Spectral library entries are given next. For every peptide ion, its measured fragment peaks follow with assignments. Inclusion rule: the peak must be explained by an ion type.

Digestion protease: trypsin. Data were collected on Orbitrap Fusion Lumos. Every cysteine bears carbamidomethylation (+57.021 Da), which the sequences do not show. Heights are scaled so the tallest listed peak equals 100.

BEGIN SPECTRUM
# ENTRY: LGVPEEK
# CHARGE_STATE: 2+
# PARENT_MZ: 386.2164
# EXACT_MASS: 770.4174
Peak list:
102.054 1.3 [imm E]
129.102 15.2 [y1-H2O]
130.086 5.3 [y1-NH3]
143.117 5.0 [a2]
147.112 8.5 [y1]
169.133 2.4 [internal VP-CO]
171.113 16.6 [b2]
197.127 3.1 [internal VP]
199.107 11.0 [internal PE-CO]
227.102 24.0 [internal PE]
251.628 4.6 [y4^2]
258.144 24.9 [y2-H2O]
259.093 2.4 [internal EE]
276.155 29.1 [y2]
356.145 25.4 [internal PEE]
405.198 7.0 [y3]
502.249 100.0 [y4]
601.314 4.8 [y5]
658.339 19.9 [y6]
END SPECTRUM
ID confidence: 99%